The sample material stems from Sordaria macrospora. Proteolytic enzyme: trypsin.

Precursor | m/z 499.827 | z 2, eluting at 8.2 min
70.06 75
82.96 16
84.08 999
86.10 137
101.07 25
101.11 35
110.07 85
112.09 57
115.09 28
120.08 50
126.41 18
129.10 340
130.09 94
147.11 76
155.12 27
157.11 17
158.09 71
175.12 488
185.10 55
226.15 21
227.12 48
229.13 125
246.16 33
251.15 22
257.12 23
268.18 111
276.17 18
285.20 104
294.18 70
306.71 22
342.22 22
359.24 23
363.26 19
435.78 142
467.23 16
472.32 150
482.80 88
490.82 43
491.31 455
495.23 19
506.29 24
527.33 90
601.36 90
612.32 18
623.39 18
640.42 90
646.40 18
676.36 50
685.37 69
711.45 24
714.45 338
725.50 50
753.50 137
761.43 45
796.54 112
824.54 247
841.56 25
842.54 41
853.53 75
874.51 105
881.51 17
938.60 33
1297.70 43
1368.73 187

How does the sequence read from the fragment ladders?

The precursor, m/z 499.827 with charge state 2+, has neutral mass 997.639 Da.

y fragments, read from the C-terminus, starting with one water and one proton (19.018):
y1 175.12: +156.10 = R
y2 246.16: +71.04 = A
y3 359.24: +113.08 = L/I
y4 472.32: +113.08 = L/I
y5 601.36: +129.04 = E
y6 714.45: +113.09 = L/I
MH+ - last y ion: 284.20 = a gap (could be K + R, in either order)

b ions in order from the N-terminus, measured from a proton (1.007):
b2 285.20: +284.19 = a gap (could be K + R, in either order)
b4 527.33: +242.13 = a gap (could be E + L/I, or K + N, in either order)
b5 640.42: +113.09 = L/I
b6 753.50: +113.08 = L/I
b7 824.54: +71.04 = A
From the last b ion to the whole peptide (MH+, less water): 156.10 = R

Combined: (284.19 Da)LELLAR. These steps give only the mass of each gap. Mass does not tell L from I, so L stands for either.

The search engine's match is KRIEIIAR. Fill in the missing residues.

Gap 284.19 -> KR (284.196)
Its calculated mass is 997.640 Da, and the precursor gives 997.639.

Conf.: confident, 99%
Fragment assignments: 84.08 Imm-K-NH3 | 175.12 y1 | 491.31 p-NH3++ | 714.45 y6 | 824.54 b7 | 472.32 y4 | 435.78 y7++ | 753.50 b6 | 86.10 Imm-L/I | 229.13 y2-NH3 | 796.54 a7 | 268.18 b2-NH3 | 285.20 b2 | 527.33 b4 | 640.42 b5 | 601.36 y5 | 853.53 y7-NH3 | 158.09 y1-NH3 | 112.09 Imm-R-NH3 | 725.50 a6 | 490.82 p-H2O++ | 101.11 a1 | 246.16 y2 | 359.24 y3 | 342.22 y3-NH3 | 623.39 b5-NH3 | 157.11 y1-H2O
Probable co-eluting peptide: KAGQTHLDRPVFK, charge 3, m/z 499.62; its peaks: 147.11 y1 | 294.18 y2 | 646.40 y5 | 761.43 y6 | 1297.70 y11 | 1368.73 y12